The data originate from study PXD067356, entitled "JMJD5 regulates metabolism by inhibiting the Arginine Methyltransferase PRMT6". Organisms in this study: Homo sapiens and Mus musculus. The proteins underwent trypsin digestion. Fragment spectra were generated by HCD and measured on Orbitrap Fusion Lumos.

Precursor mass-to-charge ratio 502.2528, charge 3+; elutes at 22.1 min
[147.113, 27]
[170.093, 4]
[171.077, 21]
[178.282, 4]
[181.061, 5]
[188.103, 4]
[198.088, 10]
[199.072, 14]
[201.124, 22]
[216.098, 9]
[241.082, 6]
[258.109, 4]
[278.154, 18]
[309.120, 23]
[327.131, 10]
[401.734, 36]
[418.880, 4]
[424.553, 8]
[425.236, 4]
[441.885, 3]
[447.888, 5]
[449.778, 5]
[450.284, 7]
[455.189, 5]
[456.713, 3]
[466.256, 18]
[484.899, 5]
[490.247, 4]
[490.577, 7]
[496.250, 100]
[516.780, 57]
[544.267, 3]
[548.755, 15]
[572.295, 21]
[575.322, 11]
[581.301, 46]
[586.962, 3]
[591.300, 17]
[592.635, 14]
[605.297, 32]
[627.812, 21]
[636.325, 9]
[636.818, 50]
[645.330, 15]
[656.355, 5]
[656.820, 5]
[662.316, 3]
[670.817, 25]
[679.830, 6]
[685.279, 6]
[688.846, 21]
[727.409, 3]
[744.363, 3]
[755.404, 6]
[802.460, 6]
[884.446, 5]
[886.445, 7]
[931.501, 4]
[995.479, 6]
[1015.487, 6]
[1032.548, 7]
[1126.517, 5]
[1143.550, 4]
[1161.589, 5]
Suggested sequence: QSQETEARPSIMK (prob. 99%)
Mods: none | Elemental formula: C61H105N19O23S | Precursor mass error: +0.9 ppm | Matched intensity: 72% | Bonds covered: 9 of 12 | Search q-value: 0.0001 | Protein match: Zinc finger protein 638 (ZNF638, Q14966) | Organism: Homo sapiens | Observed mass: 1503.737 Da
Fragment assignments:
[147.113, 27] <y1>
[170.093, 4] <unassigned>
[171.077, 21] <unassigned>
[178.282, 4] <unassigned>
[181.061, 5] <unassigned>
[188.103, 4] <a2>
[198.088, 10] <b2-H2O>
[199.072, 14] <b2-NH3>
[201.124, 22] <internal-SI>
[216.098, 9] <b2>
[241.082, 6] <unassigned>
[258.109, 4] <internal-QE>
[278.154, 18] <y2>
[309.120, 23] <unassigned>
[327.131, 10] <b3-NH3>
[401.734, 36] <y7^2+>
[418.880, 4] <unassigned>
[424.553, 8] <unassigned>
[425.236, 4] <unassigned>
[441.885, 3] <unassigned>
[447.888, 5] <unassigned>
[449.778, 5] <unassigned>
[450.284, 7] <unassigned>
[455.189, 5] <b4-H2O>
[456.713, 3] <b8-H2O^2+>
[466.256, 18] <y8^2+>
[484.899, 5] <unassigned>
[490.247, 4] <unassigned>
[490.577, 7] <unassigned>
[496.250, 100] <p-H2O^3+>
[516.780, 57] <y9^2+>
[544.267, 3] <unassigned>
[548.755, 15] <b10-H2O^2+>
[572.295, 21] <y10-H2O^2+>
[575.322, 11] <y5>
[581.301, 46] <y10^2+>
[586.962, 3] <unassigned>
[591.300, 17] <unassigned>
[592.635, 14] <unassigned>
[605.297, 32] <b11-H2O^2+>
[627.812, 21] <unassigned>
[636.325, 9] <y11-H2O^2+>
[636.818, 50] <y11-NH3^2+>
[645.330, 15] <y11^2+>
[656.355, 5] <unassigned>
[656.820, 5] <unassigned>
[662.316, 3] <unassigned>
[670.817, 25] <b12-H2O^2+>
[679.830, 6] <unassigned>
[685.279, 6] <b6-H2O>
[688.846, 21] <y12^2+>
[727.409, 3] <unassigned>
[744.363, 3] <unassigned>
[755.404, 6] <unassigned>
[802.460, 6] <y7>
[884.446, 5] <unassigned>
[886.445, 7] <unassigned>
[931.501, 4] <y8>
[995.479, 6] <unassigned>
[1015.487, 6] <unassigned>
[1032.548, 7] <y9>
[1126.517, 5] <unassigned>
[1143.550, 4] <unassigned>
[1161.589, 5] <y10>